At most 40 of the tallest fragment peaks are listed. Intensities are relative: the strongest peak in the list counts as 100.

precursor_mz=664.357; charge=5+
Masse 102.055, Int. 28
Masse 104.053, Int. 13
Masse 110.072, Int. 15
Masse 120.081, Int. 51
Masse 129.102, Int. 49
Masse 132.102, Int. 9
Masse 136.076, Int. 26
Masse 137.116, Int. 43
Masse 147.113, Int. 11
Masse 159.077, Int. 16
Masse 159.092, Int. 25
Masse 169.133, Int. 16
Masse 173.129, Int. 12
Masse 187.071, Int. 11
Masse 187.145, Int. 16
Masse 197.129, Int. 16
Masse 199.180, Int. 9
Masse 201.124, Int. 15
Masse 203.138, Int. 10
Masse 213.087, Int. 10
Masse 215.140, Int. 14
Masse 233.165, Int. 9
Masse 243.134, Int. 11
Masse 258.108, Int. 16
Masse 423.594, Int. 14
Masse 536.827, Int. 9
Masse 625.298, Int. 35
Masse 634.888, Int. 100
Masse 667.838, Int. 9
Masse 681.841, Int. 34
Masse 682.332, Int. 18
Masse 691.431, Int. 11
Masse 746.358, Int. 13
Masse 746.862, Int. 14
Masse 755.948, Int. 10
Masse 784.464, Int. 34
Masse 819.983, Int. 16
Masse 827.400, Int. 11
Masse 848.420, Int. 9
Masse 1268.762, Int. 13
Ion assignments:
147.113  y1
536.827  y10(2+)
1268.762  y12
634.888  y12(2+)
423.594  y12(3+)
691.431  y13(2+)
755.948  y14(2+)
784.464  y15(2+)
819.983  y16(2+)
625.298  b11(2+)
681.841  b12(2+)
746.358  b13(2+)
129.102  y1-H2O
159.077  GE-CO internal
169.133  PV-CO internal
173.129  LS-CO internal
187.071  GE internal
197.129  PV internal
201.124  LS internal
215.140  EL-CO internal
243.134  EL internal
258.108  AGE internal
102.055  Imm-E
110.072  Imm-H
120.081  Imm-F
746.862  b13(2+) iso1
Best hit: KTFSHELSDFGLESTAGEIPVVAIRTAKGEK, 0.90
Intensity explained: 73% | Backbone bonds with an ion: 10 of 30 | Protein: Protein disulfide-isomerase A3 (PDIA3, P30101) | Organism: Homo sapiens | Neutral mass: 3316.749 Da

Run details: Organism(s): Homo sapiens. Sample conditions: strain: MCF-7; material: cell lysate; method: SILAC, Q Exactive; silac pair: MCF-7 vs MCF-7 control. Proteolytic enzyme: trypsin. Ion dissociation was performed by HCD.